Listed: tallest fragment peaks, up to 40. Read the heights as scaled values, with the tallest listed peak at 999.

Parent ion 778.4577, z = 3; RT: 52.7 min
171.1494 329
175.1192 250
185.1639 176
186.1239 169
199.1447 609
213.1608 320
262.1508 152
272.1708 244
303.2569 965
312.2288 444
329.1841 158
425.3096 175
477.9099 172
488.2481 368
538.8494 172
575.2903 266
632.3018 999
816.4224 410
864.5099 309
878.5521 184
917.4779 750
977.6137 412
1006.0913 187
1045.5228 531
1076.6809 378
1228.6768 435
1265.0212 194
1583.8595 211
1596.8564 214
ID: VVIIGAGKPAAVVLQTK(prop)GSPESR
How sure: 90%
Modifications: propionylation on K17
Precursor mass error: +1.5 ppm
Matched intensity: 67%
Organism: Homo sapiens
Fragment assignments: 171.1494 -> a2, 175.1192 -> y1, 185.1639 -> int VI-CO, 186.1239 -> int GK, 199.1447 -> b2, 213.1608 -> int VI, 262.1508 -> y2, 312.2288 -> b3, 329.1841 -> int K(prop)GS, 425.3096 -> b4, 488.2481 -> y4, 538.8494 -> b12++, 632.3018 -> y6, 816.4224 -> y7, 917.4779 -> y8, 977.6137 -> b11, 1045.5228 -> y9, 1076.6809 -> b12

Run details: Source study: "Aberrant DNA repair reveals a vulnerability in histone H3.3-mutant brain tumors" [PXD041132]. The sample originates from Homo sapiens. Sample conditions: run type: blank. Proteolysis was carried out with trypsin. Acquisition: HCD on Q Exactive HF.